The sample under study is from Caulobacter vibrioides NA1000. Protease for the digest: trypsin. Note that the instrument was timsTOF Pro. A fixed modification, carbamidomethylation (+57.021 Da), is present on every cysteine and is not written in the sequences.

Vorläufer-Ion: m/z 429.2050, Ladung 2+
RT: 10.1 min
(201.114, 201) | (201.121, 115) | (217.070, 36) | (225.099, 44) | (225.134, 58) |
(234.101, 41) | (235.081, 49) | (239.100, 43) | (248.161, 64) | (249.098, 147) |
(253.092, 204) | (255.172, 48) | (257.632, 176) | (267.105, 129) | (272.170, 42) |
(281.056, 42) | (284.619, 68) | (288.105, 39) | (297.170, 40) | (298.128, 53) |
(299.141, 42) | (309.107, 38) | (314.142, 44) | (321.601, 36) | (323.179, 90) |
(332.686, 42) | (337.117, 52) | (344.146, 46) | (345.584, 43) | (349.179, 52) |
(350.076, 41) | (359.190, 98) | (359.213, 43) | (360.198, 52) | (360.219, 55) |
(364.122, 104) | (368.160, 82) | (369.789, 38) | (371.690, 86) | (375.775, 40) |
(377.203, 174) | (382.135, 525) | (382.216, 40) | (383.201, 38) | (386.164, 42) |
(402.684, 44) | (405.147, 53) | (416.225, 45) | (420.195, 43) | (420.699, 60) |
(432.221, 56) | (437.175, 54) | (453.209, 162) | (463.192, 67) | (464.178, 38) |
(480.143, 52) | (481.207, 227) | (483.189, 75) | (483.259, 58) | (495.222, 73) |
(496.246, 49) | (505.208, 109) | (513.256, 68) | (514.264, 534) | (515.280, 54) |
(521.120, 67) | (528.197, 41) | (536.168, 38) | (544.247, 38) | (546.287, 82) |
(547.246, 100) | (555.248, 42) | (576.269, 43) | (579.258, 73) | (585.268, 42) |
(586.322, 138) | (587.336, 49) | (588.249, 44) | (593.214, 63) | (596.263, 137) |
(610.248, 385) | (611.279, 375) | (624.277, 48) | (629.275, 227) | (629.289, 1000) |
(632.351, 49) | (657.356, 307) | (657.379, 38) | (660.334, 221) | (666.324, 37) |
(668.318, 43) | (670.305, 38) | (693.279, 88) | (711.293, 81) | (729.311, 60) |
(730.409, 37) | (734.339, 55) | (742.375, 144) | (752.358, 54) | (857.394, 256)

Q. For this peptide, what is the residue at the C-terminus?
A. Lysine [K].

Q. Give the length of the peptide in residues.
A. It has 7 residues.

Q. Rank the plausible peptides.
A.
1) DLDHETK, probability 99%

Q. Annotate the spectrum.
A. 201.121: a2; 248.161: y2; 257.632: y4^2; 344.146: b3; 359.190: y3-H2O; 368.160: int HET; 371.690: y6^2; 377.203: y3; 382.135: int DHE; 420.195: prec-H2O^2; 453.209: a4; 463.192: b4-H2O; 481.207: b4; 495.222: int LDHE; 514.264: y4; 610.248: b5; 611.279: y5-H2O; 629.289: y5; 693.279: b6-H2O; 711.293: b6; 742.375: y6

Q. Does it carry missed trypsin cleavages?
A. No missed sites.